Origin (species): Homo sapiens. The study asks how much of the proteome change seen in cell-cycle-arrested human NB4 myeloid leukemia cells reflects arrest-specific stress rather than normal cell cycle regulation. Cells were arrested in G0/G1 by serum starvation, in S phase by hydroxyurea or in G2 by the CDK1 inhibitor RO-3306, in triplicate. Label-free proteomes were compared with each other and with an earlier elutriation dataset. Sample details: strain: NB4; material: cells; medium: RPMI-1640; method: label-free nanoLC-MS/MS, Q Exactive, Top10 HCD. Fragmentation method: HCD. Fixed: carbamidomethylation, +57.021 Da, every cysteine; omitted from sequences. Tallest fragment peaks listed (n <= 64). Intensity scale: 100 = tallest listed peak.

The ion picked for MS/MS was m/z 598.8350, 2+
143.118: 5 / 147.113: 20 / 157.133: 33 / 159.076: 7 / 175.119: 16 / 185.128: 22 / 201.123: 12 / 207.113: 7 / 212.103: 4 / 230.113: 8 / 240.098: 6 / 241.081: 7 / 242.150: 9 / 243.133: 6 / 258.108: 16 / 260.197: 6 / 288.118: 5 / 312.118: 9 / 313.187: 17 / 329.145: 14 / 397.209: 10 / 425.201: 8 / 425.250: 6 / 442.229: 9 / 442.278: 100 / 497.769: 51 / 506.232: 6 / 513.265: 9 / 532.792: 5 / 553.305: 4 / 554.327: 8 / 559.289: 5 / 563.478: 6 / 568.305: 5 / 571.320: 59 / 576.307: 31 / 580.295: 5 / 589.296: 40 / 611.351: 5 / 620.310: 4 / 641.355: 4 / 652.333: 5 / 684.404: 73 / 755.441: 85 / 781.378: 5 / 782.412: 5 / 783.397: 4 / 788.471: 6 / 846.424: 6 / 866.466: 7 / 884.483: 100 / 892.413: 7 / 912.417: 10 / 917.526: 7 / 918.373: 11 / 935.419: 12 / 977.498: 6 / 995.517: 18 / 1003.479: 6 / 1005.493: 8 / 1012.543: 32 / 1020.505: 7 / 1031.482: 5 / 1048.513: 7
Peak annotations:
175.119: y1
442.278: y4
571.320: y5
684.404: y6
755.441: y7
884.483: y8
1012.543: y9
185.128: b2
313.187: b3
442.229: b4
513.265: b5
425.250: y4-NH3
553.305: y5-H2O
866.466: y8-H2O
995.517: y9-NH3
497.769: y9-H2O 2+
425.201: b4-NH3
157.133: a2
230.113: internal-QE-CO
240.098: internal-QE-H2O
242.150: internal-LQ
243.133: internal-LE
258.108: internal-QE
329.145: internal-QEA
397.209: internal-EPAV
Match: ALQEALEPAVR (99%)
Modified residues: none | Molecular formula: C52H89N15O17 | Cleavages seen: 7 of 10 | Protein match: Exosome complex component MTR3 (EXOSC6, Q5RKV6) | Position in protein: 125-135 | Taxon: Homo sapiens | Order taken from the database: A1-L2, P8-V10